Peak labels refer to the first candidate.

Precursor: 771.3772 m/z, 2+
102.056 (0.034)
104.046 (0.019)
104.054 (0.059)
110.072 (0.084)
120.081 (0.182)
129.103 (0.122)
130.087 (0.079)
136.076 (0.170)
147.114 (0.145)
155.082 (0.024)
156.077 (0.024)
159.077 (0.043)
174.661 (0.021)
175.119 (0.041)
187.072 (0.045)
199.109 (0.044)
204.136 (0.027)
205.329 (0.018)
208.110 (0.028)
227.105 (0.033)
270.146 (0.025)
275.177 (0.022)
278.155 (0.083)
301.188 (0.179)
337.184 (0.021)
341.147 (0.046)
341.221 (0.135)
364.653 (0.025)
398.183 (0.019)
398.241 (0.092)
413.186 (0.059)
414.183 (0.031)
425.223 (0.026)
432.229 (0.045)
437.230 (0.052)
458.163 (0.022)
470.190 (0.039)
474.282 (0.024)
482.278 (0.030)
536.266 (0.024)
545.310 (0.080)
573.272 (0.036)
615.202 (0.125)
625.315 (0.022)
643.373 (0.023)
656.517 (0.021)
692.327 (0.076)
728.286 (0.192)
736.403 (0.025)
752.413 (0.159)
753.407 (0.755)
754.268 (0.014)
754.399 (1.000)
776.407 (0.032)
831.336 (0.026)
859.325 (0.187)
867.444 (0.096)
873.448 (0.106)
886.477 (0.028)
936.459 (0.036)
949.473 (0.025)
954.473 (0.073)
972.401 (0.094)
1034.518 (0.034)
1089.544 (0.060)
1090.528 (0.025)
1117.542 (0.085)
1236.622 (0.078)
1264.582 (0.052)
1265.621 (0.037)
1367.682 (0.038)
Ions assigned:
* 104.05 = imm(M)
* 120.08 = imm(F)
* 129.10 = y1-H2O
* 130.09 = y1-NH3
* 136.08 = imm(Y)
* 147.11 = y1
* 278.16 = y2
* 425.22 = y3
* 752.41 = b6
* 867.44 = b7
* 936.46 = b8-H2O
* 954.47 = b8
* 1089.54 = a9
* 1117.54 = b9
Candidates, best first: {"RYIYGVDSYFMK": "99%"}
PTMs: none
Chemical formula: C73H104N16O19S
Theoretical neutral mass: 1540.7384 Da
From protein: Altered inheritance of mitochondria protein 24, mitochondrial (AIM24, P47127)
Organism: Saccharomyces cerevisiae
Neutral mass: 1540.740 Da
Residues whose order the peaks leave open: R1-V6

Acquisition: Sampled organism(s): Saccharomyces cerevisiae. Experimental condition: material: mitochondria; genotype: wild type; method: Orbitrap Exploris 480, DDA positive mode. Proteins were digested with trypsin. Fragment ions were generated by HCD.